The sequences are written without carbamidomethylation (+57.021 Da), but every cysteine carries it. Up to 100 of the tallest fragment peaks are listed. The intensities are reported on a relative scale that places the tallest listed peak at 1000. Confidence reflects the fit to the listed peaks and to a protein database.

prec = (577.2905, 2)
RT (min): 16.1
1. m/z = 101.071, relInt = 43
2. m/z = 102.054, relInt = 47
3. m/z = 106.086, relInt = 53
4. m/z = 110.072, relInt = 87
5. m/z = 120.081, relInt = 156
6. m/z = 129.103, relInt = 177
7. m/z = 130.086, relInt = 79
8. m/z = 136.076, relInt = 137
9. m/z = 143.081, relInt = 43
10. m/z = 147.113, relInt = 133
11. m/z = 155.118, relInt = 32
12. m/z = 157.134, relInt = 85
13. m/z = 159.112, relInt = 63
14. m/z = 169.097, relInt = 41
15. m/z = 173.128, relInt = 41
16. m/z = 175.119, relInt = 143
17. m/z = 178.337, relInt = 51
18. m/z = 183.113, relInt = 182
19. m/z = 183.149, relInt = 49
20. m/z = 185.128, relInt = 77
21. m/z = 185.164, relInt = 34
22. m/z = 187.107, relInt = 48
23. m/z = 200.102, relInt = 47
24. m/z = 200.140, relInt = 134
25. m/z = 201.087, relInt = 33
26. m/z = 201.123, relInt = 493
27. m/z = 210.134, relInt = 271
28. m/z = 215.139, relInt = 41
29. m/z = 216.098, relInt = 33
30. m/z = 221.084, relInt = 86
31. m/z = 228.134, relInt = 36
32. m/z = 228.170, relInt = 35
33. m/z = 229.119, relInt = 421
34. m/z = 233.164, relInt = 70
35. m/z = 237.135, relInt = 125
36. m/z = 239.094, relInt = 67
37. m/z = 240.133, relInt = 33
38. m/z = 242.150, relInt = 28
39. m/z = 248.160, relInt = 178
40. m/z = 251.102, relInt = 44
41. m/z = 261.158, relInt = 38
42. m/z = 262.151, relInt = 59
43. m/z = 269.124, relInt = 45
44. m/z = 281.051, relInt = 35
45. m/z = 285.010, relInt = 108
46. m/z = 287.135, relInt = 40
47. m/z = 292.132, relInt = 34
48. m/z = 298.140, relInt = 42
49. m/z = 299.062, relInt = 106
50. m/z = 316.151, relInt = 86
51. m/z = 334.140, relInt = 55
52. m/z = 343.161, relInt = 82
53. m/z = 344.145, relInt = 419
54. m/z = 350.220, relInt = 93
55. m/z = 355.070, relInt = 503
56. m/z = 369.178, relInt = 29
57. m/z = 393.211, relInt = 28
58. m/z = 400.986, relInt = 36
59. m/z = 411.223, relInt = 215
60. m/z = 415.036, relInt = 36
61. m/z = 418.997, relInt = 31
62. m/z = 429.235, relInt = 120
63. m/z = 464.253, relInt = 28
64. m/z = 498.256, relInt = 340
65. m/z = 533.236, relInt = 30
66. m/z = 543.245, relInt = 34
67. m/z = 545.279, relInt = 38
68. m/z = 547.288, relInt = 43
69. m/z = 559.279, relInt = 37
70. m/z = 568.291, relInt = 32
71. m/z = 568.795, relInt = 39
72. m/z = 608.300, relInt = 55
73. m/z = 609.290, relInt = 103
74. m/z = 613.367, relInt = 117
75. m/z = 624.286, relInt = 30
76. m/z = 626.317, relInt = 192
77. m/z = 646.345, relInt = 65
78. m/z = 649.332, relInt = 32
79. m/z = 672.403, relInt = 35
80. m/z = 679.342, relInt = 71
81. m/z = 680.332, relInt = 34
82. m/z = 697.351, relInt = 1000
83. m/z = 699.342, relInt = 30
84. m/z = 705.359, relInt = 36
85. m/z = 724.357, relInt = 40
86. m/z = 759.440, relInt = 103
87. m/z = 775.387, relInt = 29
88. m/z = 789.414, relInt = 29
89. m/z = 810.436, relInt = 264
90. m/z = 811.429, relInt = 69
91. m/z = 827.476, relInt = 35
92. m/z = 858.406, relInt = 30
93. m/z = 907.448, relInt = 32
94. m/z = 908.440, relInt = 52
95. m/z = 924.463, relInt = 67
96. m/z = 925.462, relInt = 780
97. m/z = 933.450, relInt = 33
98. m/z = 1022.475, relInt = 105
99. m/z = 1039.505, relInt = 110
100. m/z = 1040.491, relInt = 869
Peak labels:
102.054: imm E
120.081: imm F
129.103: y1-18
130.086: y1-17
147.113: y1
201.123: a2
229.119: b2
316.151: a3
344.145: b3
568.291: precursor-18^2
568.795: precursor-18^2 M+1
810.436: y7
907.448: y8-18
908.440: y8-17
925.462: y8
1022.475: y9-18
1040.491: y9
Possible peptides:
1) LDDSKEATFK	98%
Modified residues: none
Elemental formula: C50H80N12O19
Theoretical neutral mass: 1152.5663 Da
Bond coverage: 4 of 9
Further peaks fit a co-eluting peptide: IDNIAQSYTK/2 at m/z 576.80, with y2 248.160, b3 343.161, y3 411.223, y4 498.256, y5 626.317, y6 697.351, y9 1039.505

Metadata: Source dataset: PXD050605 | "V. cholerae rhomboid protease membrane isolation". The sample comes from Vibrio cholerae O1 biovar El Tor str. N16961. Sample conditions: strain: N16961; material: membrane fraction; fraction: gel band 10. Digestion of the proteins employed trypsin. Acquisition instrument: Orbitrap Fusion Lumos.